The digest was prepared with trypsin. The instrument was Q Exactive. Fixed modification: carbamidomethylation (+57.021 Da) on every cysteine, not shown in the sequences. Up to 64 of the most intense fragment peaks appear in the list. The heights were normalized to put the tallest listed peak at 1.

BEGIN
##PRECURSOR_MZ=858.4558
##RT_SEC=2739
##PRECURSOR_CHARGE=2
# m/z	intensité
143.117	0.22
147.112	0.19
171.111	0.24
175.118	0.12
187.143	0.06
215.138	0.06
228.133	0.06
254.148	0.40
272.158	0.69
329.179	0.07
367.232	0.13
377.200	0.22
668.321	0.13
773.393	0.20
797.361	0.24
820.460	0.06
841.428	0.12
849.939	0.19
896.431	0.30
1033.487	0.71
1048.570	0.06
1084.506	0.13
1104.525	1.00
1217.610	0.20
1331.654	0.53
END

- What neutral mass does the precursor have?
  Take the m/z, subtract 1.00728, multiply what remains by 2, and you get 1714.897 Da.

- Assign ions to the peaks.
  147.112: y1 +K | 377.200: y3 +TE | 668.321: y5 +YQ | 797.361: y6 +E | 896.431: y7 +V | 1033.487: y8 +H | 1104.525: y9 +A | 1217.610: y10 +I | 1331.654: y11 +N | 773.393: y13^2 +TI | 171.111: b2 +GI | 272.158: b3 +T | 820.460: b8 | 1048.570: b10 +VE | 254.148: b3-18 | 367.232: b4-18 | 143.117: a2 | 849.939: prec-17^2 | 187.143: int IT-28 | 215.138: int IT | 228.133: int IN | 329.179: int TIN

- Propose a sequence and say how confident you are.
  GITINIAHVEYQTEK, probability 99%